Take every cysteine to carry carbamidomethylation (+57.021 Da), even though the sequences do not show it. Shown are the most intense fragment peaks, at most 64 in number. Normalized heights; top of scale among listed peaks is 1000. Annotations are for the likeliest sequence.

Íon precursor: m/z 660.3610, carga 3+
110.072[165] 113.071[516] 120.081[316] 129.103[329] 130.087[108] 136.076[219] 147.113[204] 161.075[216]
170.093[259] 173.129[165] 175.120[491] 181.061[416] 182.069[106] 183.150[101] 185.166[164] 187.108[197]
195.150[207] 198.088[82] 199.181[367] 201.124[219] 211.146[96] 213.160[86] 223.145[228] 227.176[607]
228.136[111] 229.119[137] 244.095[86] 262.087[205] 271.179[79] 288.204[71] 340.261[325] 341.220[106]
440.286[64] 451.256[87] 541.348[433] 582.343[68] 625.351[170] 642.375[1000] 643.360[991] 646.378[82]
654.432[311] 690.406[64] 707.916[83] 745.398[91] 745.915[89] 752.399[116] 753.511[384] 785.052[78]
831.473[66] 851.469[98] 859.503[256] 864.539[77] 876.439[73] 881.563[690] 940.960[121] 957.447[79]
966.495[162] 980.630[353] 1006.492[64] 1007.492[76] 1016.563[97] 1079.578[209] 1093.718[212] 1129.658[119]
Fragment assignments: 110.072 [imm. H], 129.103 [y1-H2O+], 130.087 [y1-NH3+], 147.113 [y1+], 198.088 [b2-CH4SO+], 262.087 [b2+], 646.378 [y5+], 690.406 [y11++], 745.915 [y12-NH3++], 859.503 [y14++], 1016.563 [y8+], 1129.658 [y9+]
Proposed sequence: NM(ox)PLQHLLEQIKELEK (0.90)
PTMs: oxidation on M2; Monoisotopic mass: 1978.0557 Da; Bonds covered: 6 of 15; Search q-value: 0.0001; Protein's organism: Homo sapiens; Neutral mass: 1978.061 Da

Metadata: Source species: Homo sapiens. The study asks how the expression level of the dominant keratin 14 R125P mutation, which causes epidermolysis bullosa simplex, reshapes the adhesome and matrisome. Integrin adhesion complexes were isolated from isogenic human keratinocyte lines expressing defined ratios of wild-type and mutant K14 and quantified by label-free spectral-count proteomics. The sample: material: integrin adhesion complexes from keratinocytes; time: 72 h culture; extract: DTBP-crosslinked integrin adhesion complex isolation, in-gel trypsin digestion. The sample was digested using trypsin. Acquired on Q Exactive HF.